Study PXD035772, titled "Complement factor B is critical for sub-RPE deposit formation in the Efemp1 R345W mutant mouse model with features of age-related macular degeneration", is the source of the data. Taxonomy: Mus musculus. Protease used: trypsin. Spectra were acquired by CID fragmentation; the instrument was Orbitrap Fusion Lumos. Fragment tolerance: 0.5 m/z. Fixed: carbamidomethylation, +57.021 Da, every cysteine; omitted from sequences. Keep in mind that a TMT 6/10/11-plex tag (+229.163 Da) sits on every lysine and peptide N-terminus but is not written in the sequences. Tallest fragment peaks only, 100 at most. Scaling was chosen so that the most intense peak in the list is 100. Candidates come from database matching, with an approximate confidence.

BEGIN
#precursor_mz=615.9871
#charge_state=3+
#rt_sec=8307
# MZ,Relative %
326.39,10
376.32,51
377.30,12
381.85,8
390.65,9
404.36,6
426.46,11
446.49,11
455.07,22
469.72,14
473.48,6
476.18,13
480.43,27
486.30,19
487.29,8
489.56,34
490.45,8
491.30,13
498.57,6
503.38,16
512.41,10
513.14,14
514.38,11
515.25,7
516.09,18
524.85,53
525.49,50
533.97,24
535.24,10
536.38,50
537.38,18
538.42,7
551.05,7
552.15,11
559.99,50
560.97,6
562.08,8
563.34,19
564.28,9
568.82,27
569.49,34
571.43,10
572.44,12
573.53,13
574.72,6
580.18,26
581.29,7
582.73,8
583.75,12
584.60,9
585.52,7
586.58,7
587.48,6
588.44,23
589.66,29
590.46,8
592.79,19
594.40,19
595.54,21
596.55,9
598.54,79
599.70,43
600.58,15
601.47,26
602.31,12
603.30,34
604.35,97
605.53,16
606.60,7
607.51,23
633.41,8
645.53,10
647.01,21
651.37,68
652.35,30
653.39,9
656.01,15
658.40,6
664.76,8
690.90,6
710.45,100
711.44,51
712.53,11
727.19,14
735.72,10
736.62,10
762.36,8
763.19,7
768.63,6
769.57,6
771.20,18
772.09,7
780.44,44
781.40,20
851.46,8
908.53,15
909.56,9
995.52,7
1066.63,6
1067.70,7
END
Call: GYLFPTSAEDCK
Confidence: firm
Modified residues: only the fixed ones; Chemical formula: C77[13C]8H130N16[15N]2O25S; Precursor error: +0.6 ppm; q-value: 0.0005; Residues the ladder does not order: G1-L3, P5-T6
Ion assignments:
y3^2	326.39
y1	376.32
y1 M+1	377.30
b6^2	455.07
y6^2	469.72
b7-H2O^2	489.56
b8-H2O^2	524.85
b8^2	533.97
y2	536.38
y2 M+1	537.38
b3	563.34
b3 M+1	564.28
y8^2	568.82
b9^2	598.54
y3-H2O or y9-H2O^2	633.41
y3	651.37
y3 M+1	652.35
b10^2	656.01
b4	710.45
b4 M+1	711.44
y4-H2O	762.36
y4	780.44
y4 M+1	781.40
y5	851.46
b6	908.53
b6 M+1	909.56
b7	995.52
b8	1066.63